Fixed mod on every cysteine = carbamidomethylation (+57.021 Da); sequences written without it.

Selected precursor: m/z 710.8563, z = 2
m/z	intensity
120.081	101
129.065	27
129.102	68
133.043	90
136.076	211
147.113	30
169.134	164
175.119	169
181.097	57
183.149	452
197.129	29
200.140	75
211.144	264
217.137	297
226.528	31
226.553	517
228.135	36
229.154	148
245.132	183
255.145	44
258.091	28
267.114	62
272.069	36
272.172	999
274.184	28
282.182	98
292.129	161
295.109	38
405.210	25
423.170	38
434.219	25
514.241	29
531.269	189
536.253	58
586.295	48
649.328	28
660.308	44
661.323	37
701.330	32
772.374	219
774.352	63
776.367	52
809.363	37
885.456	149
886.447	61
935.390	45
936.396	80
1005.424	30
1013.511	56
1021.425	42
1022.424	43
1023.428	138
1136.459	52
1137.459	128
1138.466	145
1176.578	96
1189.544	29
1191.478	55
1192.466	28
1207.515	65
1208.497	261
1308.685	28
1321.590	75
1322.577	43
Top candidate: IMYQIWQADPR
Match probability: 0.99
Modified residues: none; Precursor mass error: +0.8 ppm; Cleavages seen: 7 of 10; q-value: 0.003; Protein: Maltose ABC transporter substrate-binding protein (CBS1_02385, A0ABX5QQG3); Location: 310-320; Organism: Fervidobacterium changbaicum; Neutral mass: 1419.698 Da; Peptide ends: one end was not made by the enzyme
Peak labels:
- 136.076: imm. Y
- 175.119: y1
- 217.137: a2
- 245.132: b2
- 255.145: y2-NH3
- 272.172: y2
- 405.210: int(YQI)
- 423.170: int(MYQ)
- 536.253: b4
- 586.295: y5
- 772.374: y6
- 885.456: y7
- 1013.511: y8
- 1176.578: y9

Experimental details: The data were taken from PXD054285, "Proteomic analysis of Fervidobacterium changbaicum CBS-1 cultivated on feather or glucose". The sample was sourced from Fervidobacterium changbaicum. Conditions of this sample: strain: CBS-1; genome: CP026721. The proteins underwent trypsin digestion. Note that the instrument was Orbitrap Exploris 480.